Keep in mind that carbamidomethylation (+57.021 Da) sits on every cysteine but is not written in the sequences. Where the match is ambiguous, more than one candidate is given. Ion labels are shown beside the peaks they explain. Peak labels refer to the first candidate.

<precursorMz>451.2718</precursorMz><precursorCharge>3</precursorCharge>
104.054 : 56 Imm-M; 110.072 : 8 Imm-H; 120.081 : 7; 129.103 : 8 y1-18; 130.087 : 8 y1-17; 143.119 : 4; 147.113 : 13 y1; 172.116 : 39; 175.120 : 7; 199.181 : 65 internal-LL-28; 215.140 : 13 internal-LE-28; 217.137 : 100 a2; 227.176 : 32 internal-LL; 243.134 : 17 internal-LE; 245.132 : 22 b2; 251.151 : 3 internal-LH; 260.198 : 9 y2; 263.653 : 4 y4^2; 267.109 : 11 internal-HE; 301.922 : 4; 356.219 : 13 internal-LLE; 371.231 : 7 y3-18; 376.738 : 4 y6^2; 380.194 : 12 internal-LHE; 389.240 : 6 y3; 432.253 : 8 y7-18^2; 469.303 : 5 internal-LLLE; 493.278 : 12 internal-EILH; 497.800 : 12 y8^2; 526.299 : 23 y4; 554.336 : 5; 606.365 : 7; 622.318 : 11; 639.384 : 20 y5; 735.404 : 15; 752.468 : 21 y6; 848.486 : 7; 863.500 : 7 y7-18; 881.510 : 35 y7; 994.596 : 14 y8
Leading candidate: MLLLEILHEIK, probability 99%
Mods: none | Precursor error: -0.7 ppm | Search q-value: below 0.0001 | From protein: ERO1-like protein alpha (ERO1A, Q96HE7) | Organism: Homo sapiens

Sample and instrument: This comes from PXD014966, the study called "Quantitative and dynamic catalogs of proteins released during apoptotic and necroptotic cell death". Origin (species): Homo sapiens. Cleaved with trypsin. Peptides were fragmented with HCD.